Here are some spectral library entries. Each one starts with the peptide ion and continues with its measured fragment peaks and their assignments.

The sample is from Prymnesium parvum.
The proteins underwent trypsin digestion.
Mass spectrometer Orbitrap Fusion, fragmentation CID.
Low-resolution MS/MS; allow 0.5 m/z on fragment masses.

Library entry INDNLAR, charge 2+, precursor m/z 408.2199
147.2 46
175.2 149 y1+
183.2 87
200.1 45 a2+
211.1 93 b2-NH3+
228.1 432 b2+
233.2 229
234.1 57
246.1 258 y2+
261.1 87
300.7 72
314.2 48
321.2 55
343.2 126 b3+
351.7 96 y6++
359.3 137 y3+
376.2 559
390.2 100
390.7 91
391.2 117
392.2 121
398.7 117
399.3 415 prec-H2O++
399.8 728
424.3 50
430.2 46
440.2 60 b4-NH3+
445.3 54
473.3 201 y4+
553.3 69 b5-NH3+
555.3 338
570.3 77
588.3 999 y5+
588.8 75
624.3 47 b6-NH3+
630.2 44
668.3 46
685.4 71 y6-NH3+
702.4 530 y6+
713.4 64
Match confidence: high

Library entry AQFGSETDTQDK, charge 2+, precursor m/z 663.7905
200.2 163 b2+
203.0 167
301.1 954
302.2 293
303.2 320
330.4 168 b3-NH3+
403.1 222
433.3 241
434.1 497
434.4 352
491.3 163 y4+ or b5+
499.3 235
517.2 184
523.0 177
543.3 275
563.0 246
589.8 186
596.2 491
599.4 322
606.8 173
620.4 231 b6+
627.3 200
644.7 292
645.2 999
645.6 749
646.2 822
646.6 785
647.5 207
651.4 194
654.3 213
654.9 842 prec-H2O++
657.6 246
658.2 218
690.4 164 y6-NH3+
802.3 178
836.5 228 y7+ or b8+
844.4 585
980.4 380 y9+
1127.2 224
1127.6 847 y10+
Match confidence: high

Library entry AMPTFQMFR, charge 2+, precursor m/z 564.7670
175.1 42
199.1 12
203.1 59 b2+
285.2 22
289.2 18
313.2 16
322.1 12
418.1 12
441.1 18
454.6 31
455.1 19
458.3 15
463.7 999 y7++
464.1 32
464.4 37
465.2 22
507.4 19
519.2 14
520.0 15
546.1 13
546.6 13
547.4 14
547.8 24
548.2 17 b5+
555.3 67
555.7 128 prec-H2O++
556.2 19
558.6 26
581.3 29 y4+
610.4 16
690.3 44
690.7 16
728.3 27 y5+
752.8 14
775.3 56
796.2 15
807.3 19
898.4 31
926.5 297 y7+
927.4 23 y7+ M+1
Match confidence: high

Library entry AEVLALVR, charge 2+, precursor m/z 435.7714
173.1 159 a2+
201.1 360 b2+
251.1 235
261.2 104
272.2 131 a3+
274.2 106 y2+
279.2 204
280.2 383
280.7 219
300.2 211 b3+
313.3 239
341.2 246
343.3 150
349.6 137
359.3 245
370.3 250 y3-NH3+
373.3 114
380.1 138
387.3 140 y3+
413.3 216 b4+
417.7 125
423.3 104
426.3 999
426.7 753 prec-H2O++
429.5 567
458.3 323 y4+
484.3 137 b5+
490.3 190
514.6 137
527.2 132
529.3 473
530.3 217
559.3 291
571.4 216 y5+
591.3 363
592.1 122
592.5 138
609.3 154
670.5 531 y6+
745.4 122
Match confidence: high

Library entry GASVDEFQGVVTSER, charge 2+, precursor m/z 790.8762
258.1 188
391.2 261 y3+
424.1 234
485.4 275
492.2 944 y4+
513.3 319
591.2 803 y5+
642.5 209
652.0 216
670.2 198
720.4 185
721.3 239
724.6 233
726.7 204
732.9 453
747.3 632 y7+
747.6 277
754.9 214
755.6 210
758.3 531
764.8 235
769.1 285
772.4 608
773.0 528
773.5 288
773.9 261
774.2 259
781.4 203
781.8 999 prec-H2O++
834.3 321 b8+
860.2 357
873.4 187 b9-H2O+
875.6 561 y8+
990.5 414 b10+
1022.5 311 y9+
1025.6 212
1026.6 360
1089.6 360 b11+
1095.5 405
1173.4 190 b12-NH3+
Match confidence: high

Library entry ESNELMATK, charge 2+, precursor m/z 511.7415
147.1 47 y1+
244.2 103
248.2 307 y2+
313.1 140 b3-H2O+
319.3 999 y3+
320.2 150
331.3 53 b3+
357.2 68
403.7 50 y7++
425.1 59
442.2 576 b4-H2O+
443.2 123 b4-H2O+ M+1
448.2 45
450.2 839 y4+
451.2 196 y4+ M+1
456.3 42
459.2 49
484.7 44
485.2 63
493.7 275
494.4 483
502.8 483 prec-H2O++
503.3 372
527.2 48
537.3 75
538.3 58
555.3 592 b5-H2O+
556.3 204
563.3 618 y5+
564.3 202 y5+ M+1
568.4 99
668.3 61
669.3 49
686.3 429 b6-H2O+
687.3 159
692.4 71 y6+
757.3 143 b7-H2O+
758.3 93
806.4 109 y7+
858.4 117 b8-H2O+
Match confidence: high